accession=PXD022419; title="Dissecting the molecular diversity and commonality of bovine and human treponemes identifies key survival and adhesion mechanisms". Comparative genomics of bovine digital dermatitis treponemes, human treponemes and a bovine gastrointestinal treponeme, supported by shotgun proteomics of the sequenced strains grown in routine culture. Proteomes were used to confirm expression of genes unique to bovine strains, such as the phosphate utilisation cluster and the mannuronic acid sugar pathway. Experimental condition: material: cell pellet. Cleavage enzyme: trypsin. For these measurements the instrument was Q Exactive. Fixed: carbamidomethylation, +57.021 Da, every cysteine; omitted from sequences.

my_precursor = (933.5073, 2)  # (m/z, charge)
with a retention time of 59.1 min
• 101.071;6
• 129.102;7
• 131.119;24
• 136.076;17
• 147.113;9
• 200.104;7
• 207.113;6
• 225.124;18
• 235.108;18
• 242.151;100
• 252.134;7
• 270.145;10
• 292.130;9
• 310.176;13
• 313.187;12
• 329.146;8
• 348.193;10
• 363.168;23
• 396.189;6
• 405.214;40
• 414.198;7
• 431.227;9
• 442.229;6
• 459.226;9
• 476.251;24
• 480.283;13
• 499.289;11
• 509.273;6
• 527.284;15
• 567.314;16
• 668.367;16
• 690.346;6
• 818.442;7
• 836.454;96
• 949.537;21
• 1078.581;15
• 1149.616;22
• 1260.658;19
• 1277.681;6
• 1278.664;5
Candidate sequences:
1) IQYAIQAELPATSGLYK (0.99)
Formula: C86H136N20O26 | Mass error: +3.5 ppm | Share of listed intensity explained: 90% | Cleavages seen: 13 of 16 | Protein: Lipoprotein (FUT82_03590, A0A0B7GY65) | Protein positions: 94-110
Interpreted peaks: {"147.113": "y1", "310.176": "y2", "480.283": "y4", "567.314": "y5", "668.367": "y6", "836.454": "y8", "949.537": "y9", "1078.581": "y10", "1149.616": "y11", "1277.681": "y12", "242.151": "b2", "405.214": "b3", "476.251": "b4", "129.102": "y1-H2O", "818.442": "y8-H2O", "1260.658": "y12-NH3", "225.124": "b2-NH3", "459.226": "b4-NH3", "200.104": "internal QA", "207.113": "internal YA-CO", "235.108": "internal YA", "252.134": "internal PAT-H2O", "270.145": "internal PAT", "292.130": "internal QY", "313.187": "internal AIQ", "329.146": "internal QAE", "348.193": "internal YAI", "363.168": "internal QYA", "414.198": "internal PATSG", "442.229": "internal IQAE", "527.284": "internal PATSGL", "101.071": "imm. Q", "136.076": "imm. Y"}